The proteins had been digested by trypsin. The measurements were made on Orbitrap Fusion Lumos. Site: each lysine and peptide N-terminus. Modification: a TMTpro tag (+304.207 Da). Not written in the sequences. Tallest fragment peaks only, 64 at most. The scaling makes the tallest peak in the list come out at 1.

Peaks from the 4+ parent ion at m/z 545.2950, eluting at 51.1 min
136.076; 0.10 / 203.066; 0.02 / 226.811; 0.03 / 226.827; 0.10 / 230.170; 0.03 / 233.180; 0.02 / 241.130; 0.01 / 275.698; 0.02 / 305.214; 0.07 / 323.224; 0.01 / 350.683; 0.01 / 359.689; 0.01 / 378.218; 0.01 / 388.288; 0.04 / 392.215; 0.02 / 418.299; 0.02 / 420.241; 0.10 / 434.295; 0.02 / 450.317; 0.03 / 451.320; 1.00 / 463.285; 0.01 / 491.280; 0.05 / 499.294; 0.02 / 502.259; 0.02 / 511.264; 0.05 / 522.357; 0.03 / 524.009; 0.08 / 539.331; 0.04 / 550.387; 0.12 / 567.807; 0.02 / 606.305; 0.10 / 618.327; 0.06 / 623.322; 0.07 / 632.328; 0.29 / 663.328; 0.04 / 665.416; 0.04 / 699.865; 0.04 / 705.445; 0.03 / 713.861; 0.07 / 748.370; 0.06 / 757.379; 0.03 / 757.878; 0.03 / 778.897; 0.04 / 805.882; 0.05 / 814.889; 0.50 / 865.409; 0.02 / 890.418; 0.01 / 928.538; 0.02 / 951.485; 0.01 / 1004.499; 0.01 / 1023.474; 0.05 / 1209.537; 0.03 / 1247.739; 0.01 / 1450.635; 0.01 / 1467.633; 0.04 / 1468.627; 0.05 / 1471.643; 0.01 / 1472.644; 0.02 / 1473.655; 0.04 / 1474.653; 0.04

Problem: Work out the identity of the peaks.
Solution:
- 451.320: y1 +K
- 550.387: y2 +V
- 275.698: y2^2
- 665.416: y3 +D
- 420.241: b1 +D
- 491.280: b2 +A
- 606.305: b3 +D
- 663.328: b4 +G
- 511.264: b7^2 +TTR
- 567.807: b8^2 +L
- 632.328: b9^2 +E
- 713.861: b10^2 +Y
- 757.379: b11^2 +S
- 814.889: b12^2 +D
- 434.295: y1-NH3
- 1004.499: b7-NH3
- 502.259: b7-H2O^2
- 623.322: b9-H2O^2
- 748.370: b11-H2O^2
- 805.882: b12-H2O^2
- 463.285: a2
- 203.066: int. SD
- 136.076: imm(Y)
- 305.214: tag ion
- 757.878: b11^2 iso1

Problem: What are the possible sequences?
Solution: DADGTTRLEYSDVK 0.99

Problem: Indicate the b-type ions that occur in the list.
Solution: b1, b2, b3, b4, b7, b8, b9, b10, b11 and b12.

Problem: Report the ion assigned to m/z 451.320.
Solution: It is y1 at m/z 451.320: the last residue (K), charge 1+.

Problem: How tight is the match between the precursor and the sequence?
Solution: Error in ppm: +2.2 (calculated m/z 545.2938).

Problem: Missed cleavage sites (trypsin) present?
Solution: 1 left uncut: after R7.